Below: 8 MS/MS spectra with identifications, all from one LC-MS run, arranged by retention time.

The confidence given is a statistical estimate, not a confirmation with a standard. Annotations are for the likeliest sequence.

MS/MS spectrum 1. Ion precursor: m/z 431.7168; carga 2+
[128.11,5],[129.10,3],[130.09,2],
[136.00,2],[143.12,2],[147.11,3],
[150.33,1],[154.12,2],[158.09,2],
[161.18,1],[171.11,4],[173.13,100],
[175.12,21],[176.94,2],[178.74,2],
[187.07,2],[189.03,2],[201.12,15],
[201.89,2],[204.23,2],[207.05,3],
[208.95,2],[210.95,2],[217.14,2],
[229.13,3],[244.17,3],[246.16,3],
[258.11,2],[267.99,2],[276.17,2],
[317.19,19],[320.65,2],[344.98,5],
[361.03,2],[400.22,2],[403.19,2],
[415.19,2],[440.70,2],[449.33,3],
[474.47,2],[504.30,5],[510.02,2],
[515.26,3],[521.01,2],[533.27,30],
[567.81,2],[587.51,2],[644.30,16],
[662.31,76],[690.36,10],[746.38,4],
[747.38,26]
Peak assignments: 175.12 y(1), 246.16 y(2), 317.19 y(3), 533.27 y(5), 662.31 y(6), 201.12 b(2), 158.09 y(1)-NH3, 229.13 y(2)-NH3, 415.19 y(4)-NH3, 515.26 y(5)-H2O, 644.30 y(6)-H2O, 173.13 a(2), 187.07 DA internal, 258.11 DAA internal
Match: SIETDAAR - secure, 99%
Theoretical neutral mass: 861.4192 Da; Precursor error: -0.2 ppm; Explained intensity: 70%

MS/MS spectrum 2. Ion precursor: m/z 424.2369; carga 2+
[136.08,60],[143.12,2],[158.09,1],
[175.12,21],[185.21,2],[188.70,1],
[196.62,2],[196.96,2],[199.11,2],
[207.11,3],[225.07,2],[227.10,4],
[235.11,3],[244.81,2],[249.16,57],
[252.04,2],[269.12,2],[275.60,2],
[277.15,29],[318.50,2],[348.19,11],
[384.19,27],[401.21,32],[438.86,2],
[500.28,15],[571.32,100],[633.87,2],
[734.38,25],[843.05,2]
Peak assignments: 175.12 y(1), 401.21 y(3), 500.28 y(4), 571.32 y(5), 734.38 y(6), 277.15 b(2), 348.19 b(3), 158.09 y(1)-NH3, 384.19 y(3)-NH3, 249.16 a(2), 199.11 PE-CO internal, 207.11 YA-CO internal, 227.10 PE internal, 235.11 YA internal, 136.08 Y immonium
Match: LYAVPER - secure, 99%
Theoretical neutral mass: 846.4600 Da; Precursor error: -0.8 ppm; Explained intensity: 93%

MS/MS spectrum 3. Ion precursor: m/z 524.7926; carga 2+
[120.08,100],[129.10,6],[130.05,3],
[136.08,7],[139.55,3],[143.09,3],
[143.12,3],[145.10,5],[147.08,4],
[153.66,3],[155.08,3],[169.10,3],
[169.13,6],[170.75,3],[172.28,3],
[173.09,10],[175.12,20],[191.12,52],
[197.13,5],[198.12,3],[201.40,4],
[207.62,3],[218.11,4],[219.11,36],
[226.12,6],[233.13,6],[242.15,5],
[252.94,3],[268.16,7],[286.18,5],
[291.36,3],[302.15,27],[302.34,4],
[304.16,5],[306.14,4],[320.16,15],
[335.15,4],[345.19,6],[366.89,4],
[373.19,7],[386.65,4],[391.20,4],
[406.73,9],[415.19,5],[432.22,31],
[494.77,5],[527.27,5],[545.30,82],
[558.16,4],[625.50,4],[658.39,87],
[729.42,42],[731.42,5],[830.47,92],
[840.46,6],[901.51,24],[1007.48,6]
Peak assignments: 175.12 y(1), 304.16 y(2), 432.22 y(3), 545.30 y(4), 658.39 y(5), 729.42 y(6), 830.47 y(7), 901.51 y(8), 219.11 b(2), 320.16 b(3), 391.20 b(4), 415.19 y(3)-NH3, 406.73 y(7)-H2O++, 302.15 b(3)-H2O, 373.19 b(4)-H2O, 191.12 a(2), 145.10 AT-CO internal, 155.08 AT-H2O internal, 173.09 AT internal, 242.15 LQ internal, 268.16 TAI-H2O internal, 286.18 TAI internal, 120.08 F immonium
Match: FATAILQER - secure, 99%
Theoretical neutral mass: 1047.5713 Da; Precursor error: -0.6 ppm; Explained intensity: 82%

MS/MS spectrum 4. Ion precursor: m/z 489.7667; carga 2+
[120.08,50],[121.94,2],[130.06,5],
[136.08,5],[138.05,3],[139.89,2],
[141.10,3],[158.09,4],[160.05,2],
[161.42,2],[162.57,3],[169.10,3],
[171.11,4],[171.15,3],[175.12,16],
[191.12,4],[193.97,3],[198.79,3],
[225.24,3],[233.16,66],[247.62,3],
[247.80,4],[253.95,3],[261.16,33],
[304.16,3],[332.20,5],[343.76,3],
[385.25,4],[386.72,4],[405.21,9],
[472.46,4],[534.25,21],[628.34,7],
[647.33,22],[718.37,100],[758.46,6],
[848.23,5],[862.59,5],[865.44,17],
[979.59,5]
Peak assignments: 175.12 y(1), 304.16 y(2), 405.21 y(3), 534.25 y(4), 647.33 y(5), 718.37 y(6), 865.44 y(7), 261.16 b(2), 332.20 b(3), 158.09 y(1)-NH3, 233.16 a(2), 120.08 F immonium
Match: LFALETER - secure, 99%
Theoretical neutral mass: 977.5182 Da; Precursor error: +0.7 ppm; Explained intensity: 77%

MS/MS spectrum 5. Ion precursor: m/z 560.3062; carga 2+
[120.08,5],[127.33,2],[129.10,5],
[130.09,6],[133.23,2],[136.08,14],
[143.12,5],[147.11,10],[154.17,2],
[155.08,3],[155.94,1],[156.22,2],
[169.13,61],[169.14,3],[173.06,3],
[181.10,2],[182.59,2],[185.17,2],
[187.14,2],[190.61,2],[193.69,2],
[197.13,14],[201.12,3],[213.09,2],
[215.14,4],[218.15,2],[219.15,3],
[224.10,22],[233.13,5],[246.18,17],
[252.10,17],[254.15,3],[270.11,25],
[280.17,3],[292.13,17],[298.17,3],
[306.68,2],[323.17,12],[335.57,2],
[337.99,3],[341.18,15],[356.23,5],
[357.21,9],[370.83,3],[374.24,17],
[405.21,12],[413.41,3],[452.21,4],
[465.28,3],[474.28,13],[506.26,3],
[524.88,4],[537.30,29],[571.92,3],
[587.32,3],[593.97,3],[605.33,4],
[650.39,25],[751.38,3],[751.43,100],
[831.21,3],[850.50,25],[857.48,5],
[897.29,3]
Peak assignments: 147.11 y(1), 246.18 y(2), 374.24 y(3), 537.30 y(4), 650.39 y(5), 751.43 y(6), 850.50 y(7), 474.28 y(8)++, 173.06 b(2), 270.11 b(3), 129.10 y(1)-H2O, 130.09 y(1)-NH3, 356.23 y(3)-H2O, 357.21 y(3)-NH3, 465.28 y(8)-H2O++, 252.10 b(3)-H2O, 452.21 b(5)-H2O, 155.08 GP internal, 169.13 PV-CO internal, 187.14 TL-CO internal, 197.13 PV internal, 201.12 VT internal, 215.14 TL internal, 254.15 GPV internal, 280.17 PVT-H2O internal, 292.13 YQ internal, 298.17 PVT internal, 405.21 LYQ internal, 506.26 TLYQ internal, 136.08 Y immonium
Match: DGPVTLYQVK - secure, 99%
Theoretical neutral mass: 1118.5972 Da; Precursor error: +0.6 ppm; Explained intensity: 77%

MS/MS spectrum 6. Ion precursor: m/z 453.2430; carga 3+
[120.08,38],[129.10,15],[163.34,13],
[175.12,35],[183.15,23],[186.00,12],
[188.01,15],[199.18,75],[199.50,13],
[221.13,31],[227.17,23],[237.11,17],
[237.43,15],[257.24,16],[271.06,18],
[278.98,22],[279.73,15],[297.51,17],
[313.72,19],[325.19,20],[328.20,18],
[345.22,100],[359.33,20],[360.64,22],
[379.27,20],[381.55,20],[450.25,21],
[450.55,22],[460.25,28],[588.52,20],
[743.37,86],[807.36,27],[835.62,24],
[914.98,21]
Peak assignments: 175.12 y(1), 345.22 y(3), 460.25 y(4), 807.36 y(7), 227.17 b(2), 328.20 y(3)-NH3, 743.37 y(7)-CH4SO, 199.18 a(2), 325.19 INP internal
Match: LINPIAM[+15.9949]EDGLR - probable, 90%
Theoretical neutral mass: 1356.7071 Da; Precursor error: +0.0 ppm; Explained intensity: 46%

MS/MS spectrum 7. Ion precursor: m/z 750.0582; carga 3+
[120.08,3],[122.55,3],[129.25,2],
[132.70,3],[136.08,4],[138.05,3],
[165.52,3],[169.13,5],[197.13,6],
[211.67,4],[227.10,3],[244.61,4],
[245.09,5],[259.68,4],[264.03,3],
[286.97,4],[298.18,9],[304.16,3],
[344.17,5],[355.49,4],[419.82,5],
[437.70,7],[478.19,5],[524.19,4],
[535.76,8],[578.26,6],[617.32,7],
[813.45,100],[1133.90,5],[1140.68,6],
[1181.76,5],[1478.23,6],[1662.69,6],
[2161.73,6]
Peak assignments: 304.16 y(2), 617.32 y(5), 813.45 y(7), 1140.68 y(10), 578.26 b(5), 169.13 PV-CO internal, 197.13 PV internal, 245.09 PM[+15.9949] internal, 344.17 PM[+15.9949]V internal, 136.08 Y immonium
Match: YAPM[+15.9949]VSDQVTLTIPVEAIRE - probable, 90%
Theoretical neutral mass: 2247.1457 Da; Precursor error: +3.1 ppm; Explained intensity: 57%

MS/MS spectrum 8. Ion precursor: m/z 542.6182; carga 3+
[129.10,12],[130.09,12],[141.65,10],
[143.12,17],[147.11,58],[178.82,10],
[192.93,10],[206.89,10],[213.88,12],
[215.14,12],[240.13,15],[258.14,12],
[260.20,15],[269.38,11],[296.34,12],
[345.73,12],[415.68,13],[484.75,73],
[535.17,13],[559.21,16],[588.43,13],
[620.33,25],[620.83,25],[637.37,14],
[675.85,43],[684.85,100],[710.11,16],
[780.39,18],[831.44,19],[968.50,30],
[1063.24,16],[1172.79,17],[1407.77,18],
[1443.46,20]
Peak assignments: 147.11 y(1), 260.20 y(2), 831.44 y(7), 968.50 y(8), 484.75 y(8)++, 620.33 y(11)++, 684.85 y(12)++, 258.14 b(3), 129.10 y(1)-H2O, 130.09 y(1)-NH3, 675.85 y(12)-H2O++, 240.13 b(3)-H2O, 620.83 y(11)++ iso1
Match: SGIESALHELEEAIK - probable, 90%
Theoretical neutral mass: 1624.8308 Da; Precursor error: +1.2 ppm; Explained intensity: 61%

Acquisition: This sample is of Candidatus Thiodictyon syntrophicum str. Cad16 origin. Recorded for this sample: strain: Cad16T; genome: GCA_002813775.1; material: cells from in situ dialysis bag culture; medium: autotrophic Pfennig's medium II; setting: Lake Cadagno chemocline, in situ. The proteins underwent trypsin digestion. Instrument and fragmentation method: Q Exactive, HCD.